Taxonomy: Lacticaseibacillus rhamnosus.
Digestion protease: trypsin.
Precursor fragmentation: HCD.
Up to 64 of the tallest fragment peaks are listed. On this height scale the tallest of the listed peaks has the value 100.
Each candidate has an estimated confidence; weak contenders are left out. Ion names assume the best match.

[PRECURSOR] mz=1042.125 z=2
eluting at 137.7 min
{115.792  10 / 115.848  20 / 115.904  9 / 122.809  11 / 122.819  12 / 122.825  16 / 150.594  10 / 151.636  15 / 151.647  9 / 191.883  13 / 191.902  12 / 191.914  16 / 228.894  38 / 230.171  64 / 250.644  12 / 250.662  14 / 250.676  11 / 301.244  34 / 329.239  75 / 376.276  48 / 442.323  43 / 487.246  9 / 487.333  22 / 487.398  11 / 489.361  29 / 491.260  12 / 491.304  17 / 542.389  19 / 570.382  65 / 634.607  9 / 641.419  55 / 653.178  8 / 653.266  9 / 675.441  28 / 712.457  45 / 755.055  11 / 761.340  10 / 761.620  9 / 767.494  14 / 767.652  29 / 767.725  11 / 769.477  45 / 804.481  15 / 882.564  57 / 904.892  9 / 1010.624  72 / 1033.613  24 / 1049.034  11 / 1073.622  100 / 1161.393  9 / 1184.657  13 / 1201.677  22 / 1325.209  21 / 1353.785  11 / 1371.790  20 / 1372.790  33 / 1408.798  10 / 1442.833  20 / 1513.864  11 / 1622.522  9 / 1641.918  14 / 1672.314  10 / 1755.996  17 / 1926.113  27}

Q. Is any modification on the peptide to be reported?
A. Modified: yes (a TMT 6/10/11-plex tag on the N-terminus and a TMT 6/10/11-plex tag on K15).

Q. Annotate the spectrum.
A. 1073.62 [y7] | 329.24 [b1] | 1010.62 [b8] | 570.38 [b3] | 230.17 [intact tag] | 882.56 [b7] | 641.42 [b4] | 376.28 [y1] | 712.46 [b5] | 769.48 [b6] | 442.32 [b2] | 301.24 [a1] | 1372.79 [y10 13C] | 489.36 [y2] | 675.44 [y3] | 1033.61 [parent-NH3++] | 1201.68 [y8] | 1371.79 [y10] | 1442.83 [y11] | 542.39 [a3] | 804.48 [y4] | 1641.92 [y13] | 1184.66 [y8-NH3] | 1513.86 [y12] | 1353.79 [y10-H2O] | 1408.80 [b12]

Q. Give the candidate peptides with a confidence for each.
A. (tmt)-VIQAAGIQPATEWLK(tmt) (very high, 99%)

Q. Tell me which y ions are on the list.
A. y1, y2, y3, y4, y7, y8, y10, y11, y12 and y13.

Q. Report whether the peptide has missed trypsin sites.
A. Zero.

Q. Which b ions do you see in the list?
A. b1, b2, b3, b4, b5, b6, b7, b8 and b12.